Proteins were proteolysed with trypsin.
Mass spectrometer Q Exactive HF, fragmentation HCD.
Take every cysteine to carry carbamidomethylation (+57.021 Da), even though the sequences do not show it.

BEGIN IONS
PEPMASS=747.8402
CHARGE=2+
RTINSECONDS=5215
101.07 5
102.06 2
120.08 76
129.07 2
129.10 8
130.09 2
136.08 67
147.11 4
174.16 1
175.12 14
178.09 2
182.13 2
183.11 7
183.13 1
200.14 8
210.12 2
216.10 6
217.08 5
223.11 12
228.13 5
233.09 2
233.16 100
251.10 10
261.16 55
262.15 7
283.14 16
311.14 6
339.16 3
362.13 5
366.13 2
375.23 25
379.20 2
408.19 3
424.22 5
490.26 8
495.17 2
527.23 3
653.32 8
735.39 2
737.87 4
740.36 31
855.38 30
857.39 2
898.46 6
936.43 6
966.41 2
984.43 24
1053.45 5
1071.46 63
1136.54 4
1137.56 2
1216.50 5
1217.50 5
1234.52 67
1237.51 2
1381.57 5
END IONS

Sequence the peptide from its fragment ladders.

Precursor: m/z 747.8402; charge: 2+; neutral mass: 1493.666 Da.

Start at 19.018 (water plus a proton) and follow the y series from the C-terminus:
y1 175.12: +156.10 = R
y2 262.15: +87.03 = S
y3 375.23: +113.08 = L/I
y4 490.26: +115.03 = D
y5 653.32: +163.06 = Y
y6 740.36: +87.04 = S
y7 855.38: +115.02 = D
y8 984.43: +129.05 = E
y9 1071.46: +87.03 = S
y10 1234.52: +163.06 = Y
y11 1381.57: +147.05 = F
Last y -> MH+ (whole peptide): 113.10 = L/I

Beginning at a proton (1.007), read the b ions from the N-terminus:
b2 261.16: +260.15 = a mass that would fit F + L/I
b3 424.22: +163.06 = Y

The peptide LFYSEDSYDLSR is the match, with a theoretical mass of 1493.667 Da. The steps do not tell L from I, so the letters chosen there are not shown by the ladders.

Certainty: very strong
Assignments: 233.16 (a2), 120.08 (imm F), 1234.52 (y10), 136.08 (imm Y), 1071.46 (y9), 261.16 (b2), 740.36 (y6), 855.38 (y7), 375.23 (y3), 984.43 (y8), 283.14 (int. FY-CO), 175.12 (y1), 223.11 (int. YS-CO), 251.10 (int. YS), 490.26 (y4), 653.32 (y5), 262.15 (y2), 311.14 (int. FY), 1053.45 (y9-H2O), 424.22 (b3), 1217.50 (y10-NH3), 1381.57 (y11), 1216.50 (y10-H2O), 217.08 (int. SE), 527.23 (y9-H2O^2), 233.09 (int. YS-H2O), 966.41 (y8-H2O), 102.06 (imm E), 495.17 (int. YSED), 366.13 (int. DSY)